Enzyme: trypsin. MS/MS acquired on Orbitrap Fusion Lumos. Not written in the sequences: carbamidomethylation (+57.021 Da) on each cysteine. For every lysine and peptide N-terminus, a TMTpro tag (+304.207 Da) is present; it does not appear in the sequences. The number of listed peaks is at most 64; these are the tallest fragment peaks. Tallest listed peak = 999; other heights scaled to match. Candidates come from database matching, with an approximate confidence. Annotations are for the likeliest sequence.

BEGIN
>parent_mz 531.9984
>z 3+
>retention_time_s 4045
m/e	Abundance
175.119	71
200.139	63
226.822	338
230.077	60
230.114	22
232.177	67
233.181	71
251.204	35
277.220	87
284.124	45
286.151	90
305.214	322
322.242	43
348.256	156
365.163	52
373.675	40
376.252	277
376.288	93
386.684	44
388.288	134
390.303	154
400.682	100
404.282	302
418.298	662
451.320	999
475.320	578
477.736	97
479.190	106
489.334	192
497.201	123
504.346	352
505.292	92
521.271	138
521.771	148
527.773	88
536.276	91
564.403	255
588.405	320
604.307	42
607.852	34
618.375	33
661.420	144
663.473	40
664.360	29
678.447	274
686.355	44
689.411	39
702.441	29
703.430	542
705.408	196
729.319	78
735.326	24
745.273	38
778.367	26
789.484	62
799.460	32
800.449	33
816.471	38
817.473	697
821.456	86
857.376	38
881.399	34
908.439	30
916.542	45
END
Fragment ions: int DN 230.077 | whole tag 305.214 | a_1 376.288 | b_1 404.282 | y_1 451.320 | b_2 475.320 | y_2 564.403 | b_3 588.405 | y_3-NH3 661.420 | y_3 678.447 | b_4 703.430 | a_5 789.484 | b_5-H2O 799.460 | b_5-NH3 800.449 | b_5 817.473 | b_6 916.542
First choice: VALDNVNIK
Certainty: very high
Elemental formula: C59[13C]14H126N14[15N]4O20 | Theoretical neutral mass: 1592.9747 Da | Precursor mass error: -0.8 ppm | Backbone bonds with an ion: 8 of 8 | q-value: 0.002 | Precursor neutral mass: 1592.973 Da | Stretches of unproven order: none